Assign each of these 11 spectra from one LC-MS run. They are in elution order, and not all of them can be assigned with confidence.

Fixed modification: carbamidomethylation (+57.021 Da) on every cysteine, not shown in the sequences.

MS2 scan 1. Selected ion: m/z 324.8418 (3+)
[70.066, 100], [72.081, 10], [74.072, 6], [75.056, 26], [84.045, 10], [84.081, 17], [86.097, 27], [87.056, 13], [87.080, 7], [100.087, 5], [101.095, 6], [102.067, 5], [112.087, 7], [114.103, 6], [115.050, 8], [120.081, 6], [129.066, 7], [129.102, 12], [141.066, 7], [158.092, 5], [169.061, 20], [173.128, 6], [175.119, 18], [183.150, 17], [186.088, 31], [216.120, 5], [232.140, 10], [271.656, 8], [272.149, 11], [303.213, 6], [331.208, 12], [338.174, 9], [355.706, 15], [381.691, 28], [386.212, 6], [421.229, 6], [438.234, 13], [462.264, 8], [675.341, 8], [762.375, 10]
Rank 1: PLSDQEKR
Confidence: confident
Elemental formula: C40H69N13O15
Matched intensity: 55%
Precursor neutral mass: 971.504 Da
Assignments: {"70.066": "immonium P", "381.691": "y6++", "86.097": "immonium L/I", "175.119": "y1", "84.081": "immonium K-NH3", "183.150": "a2", "438.234": "y7++", "272.149": "y4-NH3++", "84.045": "immonium E-H2O", "762.375": "y6", "338.174": "y5++", "271.656": "y4-H2O++", "675.341": "y5", "112.087": "immonium R-NH3", "303.213": "y2", "158.092": "y1-NH3"}

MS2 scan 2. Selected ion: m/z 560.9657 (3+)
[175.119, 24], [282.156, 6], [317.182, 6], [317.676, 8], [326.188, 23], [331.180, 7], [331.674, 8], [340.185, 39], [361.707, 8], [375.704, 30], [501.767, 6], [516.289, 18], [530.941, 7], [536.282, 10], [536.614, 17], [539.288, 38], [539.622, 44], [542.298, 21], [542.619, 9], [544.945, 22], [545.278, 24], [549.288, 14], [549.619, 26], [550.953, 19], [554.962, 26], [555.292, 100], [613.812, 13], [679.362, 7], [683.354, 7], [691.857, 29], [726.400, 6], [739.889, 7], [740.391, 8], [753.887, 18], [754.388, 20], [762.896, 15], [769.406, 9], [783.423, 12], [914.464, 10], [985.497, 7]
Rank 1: QR[+14.0157]GVSHAMGGR[+14.0157]GGINR
Confidence: tentative
Precursor neutral mass: 1679.875 Da
Assignments: {"555.292": "prec-NH3+++", "340.185": "b6++", "375.704": "b7++", "691.857": "y14++", "554.962": "prec-H2O+++", "175.119": "y1", "754.388": "b15++ isotope", "516.289": "y5", "753.887": "b15++", "613.812": "y12++", "783.423": "y8-NH3", "914.464": "y9-NH3", "331.674": "b6-NH3++", "331.180": "b6-H2O++", "679.362": "b6", "985.497": "y10-NH3", "501.767": "y10++", "282.156": "b2-NH3", "726.400": "y7-NH3"}

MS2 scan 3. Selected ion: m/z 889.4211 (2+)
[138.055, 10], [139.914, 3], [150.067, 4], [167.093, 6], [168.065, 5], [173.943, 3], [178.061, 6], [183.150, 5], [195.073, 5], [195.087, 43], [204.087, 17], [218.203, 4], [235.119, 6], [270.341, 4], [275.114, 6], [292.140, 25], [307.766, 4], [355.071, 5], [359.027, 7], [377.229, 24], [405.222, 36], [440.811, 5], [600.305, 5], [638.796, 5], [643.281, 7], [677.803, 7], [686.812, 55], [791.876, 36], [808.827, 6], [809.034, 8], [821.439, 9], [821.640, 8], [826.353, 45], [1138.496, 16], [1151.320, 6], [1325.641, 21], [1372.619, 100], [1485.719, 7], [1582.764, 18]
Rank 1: GHPIPHGGMQGGFGGQSR with an M+1 precursor
Confidence: tentative
Precursor neutral mass: 1776.828 Da (M+1 peak)
Assignments: {"1372.619": "y14", "686.812": "y14++", "195.087": "b2", "405.222": "b4", "791.876": "y16++", "292.140": "b3", "377.229": "a4", "1582.764": "y16", "1138.496": "y12", "677.803": "y14-H2O++", "1485.719": "y15", "235.119": "internal-HP", "167.093": "a2"}

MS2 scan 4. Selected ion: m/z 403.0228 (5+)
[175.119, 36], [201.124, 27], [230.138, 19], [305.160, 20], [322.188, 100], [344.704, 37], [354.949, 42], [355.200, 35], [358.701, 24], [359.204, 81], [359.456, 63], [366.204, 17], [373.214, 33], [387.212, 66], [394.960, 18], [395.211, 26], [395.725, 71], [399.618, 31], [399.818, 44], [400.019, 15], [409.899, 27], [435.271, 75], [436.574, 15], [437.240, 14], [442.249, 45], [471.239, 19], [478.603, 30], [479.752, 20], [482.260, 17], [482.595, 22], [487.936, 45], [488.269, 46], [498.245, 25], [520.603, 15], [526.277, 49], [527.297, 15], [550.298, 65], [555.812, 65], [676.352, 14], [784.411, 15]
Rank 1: GR[+14.0157]GR[+14.0157]GGFGQGIRPHDIFR
Confidence: leaning
Precursor neutral mass: 2010.078 Da
Assignments: {"322.188": "y2", "435.271": "y3", "387.212": "b8++", "550.298": "y4", "555.812": "y9++", "526.277": "b15+++", "488.269": "b14+++ isotope", "442.249": "b13+++", "487.936": "b14+++", "399.818": "prec-NH3^5 isotope", "175.119": "y1", "399.618": "prec-NH3^5", "409.899": "b12+++", "358.701": "b7++", "305.160": "y2-NH3", "479.752": "b10++", "471.239": "b10-NH3++", "784.411": "y6", "400.019": "prec-NH3^5 2nd isotope", "527.297": "y8++"}

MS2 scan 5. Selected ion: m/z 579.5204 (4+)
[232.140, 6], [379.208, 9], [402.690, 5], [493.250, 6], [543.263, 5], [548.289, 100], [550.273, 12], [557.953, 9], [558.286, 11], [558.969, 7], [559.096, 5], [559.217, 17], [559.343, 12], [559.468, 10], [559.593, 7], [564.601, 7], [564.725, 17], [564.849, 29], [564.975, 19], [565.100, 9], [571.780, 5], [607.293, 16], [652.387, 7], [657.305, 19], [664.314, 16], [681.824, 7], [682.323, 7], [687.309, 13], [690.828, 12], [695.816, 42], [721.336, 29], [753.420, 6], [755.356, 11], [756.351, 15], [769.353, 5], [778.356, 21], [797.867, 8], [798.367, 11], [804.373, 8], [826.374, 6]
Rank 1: GR[+14.0157]GGGSGNFMGR[+14.0157]GGNFGGGGGNFGR
Confidence: leaning
Precursor neutral mass: 2314.052 Da
Assignments: {"695.816": "b15++", "721.336": "y8", "778.356": "y9", "657.305": "b8", "607.293": "y6", "664.314": "y7", "756.351": "y16++", "687.309": "b15-NH3++", "690.828": "y15++", "550.273": "y5", "798.367": "b17++ isotope", "379.208": "y3", "804.373": "b9", "797.867": "b17++", "232.140": "y2", "493.250": "y4", "826.374": "b18++", "543.263": "b7", "402.690": "b9++", "769.353": "b16++"}

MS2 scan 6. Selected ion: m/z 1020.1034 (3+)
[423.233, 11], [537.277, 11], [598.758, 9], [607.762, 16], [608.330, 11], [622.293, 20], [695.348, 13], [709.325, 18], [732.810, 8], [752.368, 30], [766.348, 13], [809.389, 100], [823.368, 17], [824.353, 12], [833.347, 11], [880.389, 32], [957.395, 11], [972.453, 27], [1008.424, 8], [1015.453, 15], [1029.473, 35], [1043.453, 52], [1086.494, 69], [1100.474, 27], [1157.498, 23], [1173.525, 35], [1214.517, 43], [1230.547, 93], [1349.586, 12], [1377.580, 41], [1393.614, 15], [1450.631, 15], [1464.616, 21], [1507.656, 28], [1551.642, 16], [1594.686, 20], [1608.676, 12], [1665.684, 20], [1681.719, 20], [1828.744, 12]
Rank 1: R[+14.0157]GGSSYSGGGYGGGYSSGGYGSGGYGGSANSFR[+14.0157]
Confidence: leaning
Precursor neutral mass: 3057.288 Da
Assignments: {"809.389": "y8", "1230.547": "y13", "1086.494": "y11", "1043.453": "b11", "1214.517": "b14", "1377.580": "b15", "1173.525": "y12", "1029.473": "y10", "880.389": "b10", "752.368": "y7", "1507.656": "y16", "972.453": "y9", "1100.474": "b12", "1157.498": "b13", "1464.616": "b16", "1594.686": "y17", "1681.719": "y18", "622.293": "b6", "1665.684": "b19", "709.325": "b7", "823.368": "b9", "1551.642": "b17", "607.762": "b14++", "1393.614": "y14", "1450.631": "y15", "1015.453": "a11", "695.348": "y6", "766.348": "b8", "1608.676": "b18", "1349.586": "a15", "1828.744": "b20", "833.347": "b19++", "537.277": "y4", "423.233": "y3", "598.758": "b14-H2O++", "1008.424": "y22++", "732.810": "b16++"}

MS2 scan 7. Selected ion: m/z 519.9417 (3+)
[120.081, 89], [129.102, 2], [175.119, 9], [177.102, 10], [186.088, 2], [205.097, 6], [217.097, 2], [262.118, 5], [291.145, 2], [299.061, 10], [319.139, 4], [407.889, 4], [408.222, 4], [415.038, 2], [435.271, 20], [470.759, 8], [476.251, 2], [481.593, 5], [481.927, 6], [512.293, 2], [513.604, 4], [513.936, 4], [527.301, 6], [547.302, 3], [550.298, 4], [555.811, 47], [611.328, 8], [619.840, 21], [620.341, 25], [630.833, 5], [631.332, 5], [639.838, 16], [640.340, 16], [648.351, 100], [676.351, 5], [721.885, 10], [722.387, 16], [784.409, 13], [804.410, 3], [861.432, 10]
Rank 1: GGFGQGIRPHDIFR with an M+1 precursor
Confidence: confident
Elemental formula: C70H105N23O18
Matched intensity: 89%
Protein match: Protein virilizer homolog (VIRMA, Q69YN4)
Position in protein: 1627-1640
Precursor neutral mass: 1556.803 Da (M+1 peak)
Assignments: {"648.351": "y11++", "120.081": "immonium F", "555.811": "y9++", "620.341": "y10++ isotope", "619.840": "y10++", "435.271": "y3", "640.340": "y11-NH3++ isotope", "722.387": "y12++ isotope", "639.838": "y11-NH3++", "784.409": "y6", "177.102": "internal-GF-CO", "721.885": "y12++", "175.119": "y1", "611.328": "y10-NH3++", "470.759": "y7++", "481.927": "y12+++ isotope", "205.097": "internal-GF", "527.301": "y8++", "262.118": "b3", "481.593": "y12+++", "513.936": "prec-NH3+++", "319.139": "b4", "550.298": "y4", "513.604": "prec-H2O+++", "547.302": "y9-NH3++", "186.088": "internal-GQ", "291.145": "a4"}

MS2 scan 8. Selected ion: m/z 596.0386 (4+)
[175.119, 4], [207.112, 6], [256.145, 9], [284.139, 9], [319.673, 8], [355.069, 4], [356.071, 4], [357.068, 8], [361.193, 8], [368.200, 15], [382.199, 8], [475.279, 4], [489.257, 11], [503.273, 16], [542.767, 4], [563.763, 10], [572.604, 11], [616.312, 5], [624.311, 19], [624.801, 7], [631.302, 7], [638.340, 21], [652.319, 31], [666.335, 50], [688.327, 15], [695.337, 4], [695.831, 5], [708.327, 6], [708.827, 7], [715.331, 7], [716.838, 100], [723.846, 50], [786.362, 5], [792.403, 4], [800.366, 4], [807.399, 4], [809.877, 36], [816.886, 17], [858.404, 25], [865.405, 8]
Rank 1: NR[+28.0313]GFYPWGQYNR[+28.0313]GGYGNYR
Confidence: fairly confident
Elemental formula: C110H149N33O28
Matched intensity: 57%
Protein match: Thyroid hormone receptor-associated protein 3 (THRAP3, Q9Y2W1)
Position in protein: 90-108
Precursor neutral mass: 2380.125 Da
Assignments: {"716.838": "y12++", "666.335": "b5", "809.877": "y13++", "858.404": "y14++", "638.340": "a5", "503.273": "b4", "688.327": "y11++", "572.604": "y14+++", "256.145": "internal-PW-CO", "284.139": "internal-PW", "382.199": "b6++", "708.827": "y12-NH3++ isotope", "708.327": "y12-NH3++", "175.119": "y1", "475.279": "a4", "542.767": "y9++"}

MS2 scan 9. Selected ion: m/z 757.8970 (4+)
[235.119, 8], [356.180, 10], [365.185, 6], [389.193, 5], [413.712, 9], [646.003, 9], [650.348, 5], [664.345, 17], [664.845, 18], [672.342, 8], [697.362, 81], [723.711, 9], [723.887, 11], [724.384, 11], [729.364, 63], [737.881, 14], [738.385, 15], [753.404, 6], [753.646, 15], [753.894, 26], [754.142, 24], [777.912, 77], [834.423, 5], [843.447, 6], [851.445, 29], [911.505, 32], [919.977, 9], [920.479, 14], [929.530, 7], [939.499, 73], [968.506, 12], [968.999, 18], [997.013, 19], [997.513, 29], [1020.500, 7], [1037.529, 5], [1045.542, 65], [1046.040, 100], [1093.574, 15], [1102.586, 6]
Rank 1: R[+14.0157]GASQASGPLPGPHFPLPGR[+14.0157]GEVWGPGYR
Confidence: doubtful
Precursor neutral mass: 3027.559 Da
Assignments: {"1046.040": "y19++ isotope", "697.362": "y19+++", "777.912": "y14++", "939.499": "b10", "1045.542": "y19++", "729.364": "b8", "911.505": "a10", "851.445": "y15++", "997.513": "y18++ isotope", "753.894": "prec-NH3++++ isotope", "754.142": "prec-NH3++++ 2nd isotope", "997.013": "y18++", "664.845": "b14++ isotope", "968.999": "y17++ isotope", "664.345": "b14++", "738.385": "b15++ isotope", "753.646": "prec-NH3++++", "1093.574": "b12", "920.479": "b19++ isotope", "737.881": "b15++", "968.506": "y17++", "356.180": "b8-H2O++", "413.712": "b9++", "919.977": "b19++", "646.003": "y17+++", "672.342": "b7", "235.119": "internal-PH", "1020.500": "y9", "365.185": "b8++", "389.193": "internal-PGPH", "834.423": "y7"}

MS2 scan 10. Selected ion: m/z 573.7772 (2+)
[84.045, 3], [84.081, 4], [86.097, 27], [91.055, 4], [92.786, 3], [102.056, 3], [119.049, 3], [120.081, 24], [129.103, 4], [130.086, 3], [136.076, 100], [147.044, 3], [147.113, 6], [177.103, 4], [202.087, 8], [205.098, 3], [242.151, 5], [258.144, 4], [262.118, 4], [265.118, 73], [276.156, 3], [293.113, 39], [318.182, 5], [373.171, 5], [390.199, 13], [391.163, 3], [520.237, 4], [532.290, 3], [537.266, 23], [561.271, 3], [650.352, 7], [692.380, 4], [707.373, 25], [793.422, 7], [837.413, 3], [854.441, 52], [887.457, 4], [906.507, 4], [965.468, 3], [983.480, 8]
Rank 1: YEFGIFNQ[+0.9840]K
Confidence: confident
Elemental formula: C55H75N11O16
Matched intensity: 90%
Precursor neutral mass: 1145.540 Da
Assignments: {"136.076": "immonium Y", "265.118": "a2", "854.441": "y7", "293.113": "b2", "86.097": "immonium L/I", "707.373": "y6", "120.081": "immonium F", "537.266": "y4", "390.199": "y3", "983.480": "y8", "650.352": "y5", "147.113": "y1", "373.171": "y3-NH3", "318.182": "internal-FGI", "129.103": "y1-H2O", "177.103": "internal-FG-CO", "258.144": "y2-H2O", "84.081": "immonium K-NH3", "262.118": "internal-FN", "520.237": "y4-NH3", "205.098": "internal-FG", "102.056": "immonium E", "276.156": "y2", "391.163": "internal-FNQ[+0.9840]", "837.413": "y7-NH3", "965.468": "y8-H2O", "84.045": "immonium E-H2O", "130.086": "y1-NH3"}

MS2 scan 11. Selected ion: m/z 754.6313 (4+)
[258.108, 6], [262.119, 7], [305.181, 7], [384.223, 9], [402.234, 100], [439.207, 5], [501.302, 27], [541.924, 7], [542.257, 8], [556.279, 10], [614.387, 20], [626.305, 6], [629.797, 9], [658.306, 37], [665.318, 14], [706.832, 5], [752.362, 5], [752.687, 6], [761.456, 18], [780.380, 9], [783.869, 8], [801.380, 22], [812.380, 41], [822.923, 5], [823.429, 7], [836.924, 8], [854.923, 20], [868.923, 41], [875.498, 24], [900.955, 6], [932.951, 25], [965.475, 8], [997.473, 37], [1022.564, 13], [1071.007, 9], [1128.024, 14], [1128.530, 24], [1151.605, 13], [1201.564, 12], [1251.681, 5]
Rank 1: GR[+28.0313]GRGQGNWNM[+15.9949]GPPGGLQEFNFIVPTGK
Confidence: tentative
Other possibilities: GRGR[+28.0313]GQGNWNM[+15.9949]GPPGGLQEFNFIVPTGK (tentative)
The doubt is over which residue is modified.
Precursor neutral mass: 3014.496 Da
Assignments, assuming the first: {"402.234": "y4", "868.923": "b17++", "812.380": "b16++", "658.306": "b12++", "997.473": "b19++", "501.302": "y5", "932.951": "b18++", "1128.530": "b21++ isotope", "875.498": "y8", "801.380": "b22+++", "614.387": "y6", "761.456": "y7", "665.318": "b19+++", "1128.024": "b21++", "1022.564": "y9", "1151.605": "y10", "1201.564": "b22++", "556.279": "b10++", "384.223": "y4-H2O", "629.797": "b11++", "1071.007": "b20++", "783.869": "b15++", "542.257": "b16+++ isotope", "262.119": "internal-FN", "305.181": "y3", "541.924": "b16+++", "258.108": "internal-QE", "706.832": "b13++", "439.207": "b12+++"}

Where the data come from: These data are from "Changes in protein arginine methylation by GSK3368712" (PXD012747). Material from Homo sapiens was analysed. Cleavage enzyme: trypsin. Fragmentation technique: HCD.